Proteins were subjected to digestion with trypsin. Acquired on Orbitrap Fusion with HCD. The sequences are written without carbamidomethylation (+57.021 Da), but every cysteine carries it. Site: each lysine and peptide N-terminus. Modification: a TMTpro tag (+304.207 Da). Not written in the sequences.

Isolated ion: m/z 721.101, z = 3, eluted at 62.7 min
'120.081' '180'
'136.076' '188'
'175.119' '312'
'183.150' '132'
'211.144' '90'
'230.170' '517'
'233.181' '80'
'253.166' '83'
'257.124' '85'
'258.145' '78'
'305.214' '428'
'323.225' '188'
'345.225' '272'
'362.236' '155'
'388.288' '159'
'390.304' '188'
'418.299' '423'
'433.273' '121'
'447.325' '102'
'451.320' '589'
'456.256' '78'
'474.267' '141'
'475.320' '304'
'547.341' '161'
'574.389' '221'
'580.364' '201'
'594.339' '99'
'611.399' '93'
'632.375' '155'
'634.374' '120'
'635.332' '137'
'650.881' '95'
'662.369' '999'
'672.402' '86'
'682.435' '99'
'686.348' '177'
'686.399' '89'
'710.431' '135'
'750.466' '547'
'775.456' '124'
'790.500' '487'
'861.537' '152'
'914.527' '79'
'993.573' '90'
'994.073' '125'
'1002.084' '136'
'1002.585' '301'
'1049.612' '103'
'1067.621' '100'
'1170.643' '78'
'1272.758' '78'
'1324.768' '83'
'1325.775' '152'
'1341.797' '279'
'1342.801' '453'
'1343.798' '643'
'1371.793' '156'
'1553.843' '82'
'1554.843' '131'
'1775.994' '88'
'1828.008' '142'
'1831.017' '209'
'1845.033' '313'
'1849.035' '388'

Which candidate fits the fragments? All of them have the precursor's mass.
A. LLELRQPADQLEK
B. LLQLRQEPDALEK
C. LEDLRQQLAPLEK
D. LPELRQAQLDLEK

C, namely LEDLRQQLAPLEK.

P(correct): 0.99
Identified fragments: 305.214 cleaved tag, 390.304 a1, 418.299 b1, 451.320 y1, 547.341 b2, 580.364 y2, 594.339 b7^2, 634.374 a3, 650.881 b8^2, 662.369 b3, 686.399 b9^2, 750.466 y10^2, 775.456 b4, 790.500 y4, 861.537 y5, 914.527 b5-NH3, 1170.643 b7-NH3, 1343.798 a9, 1371.793 b9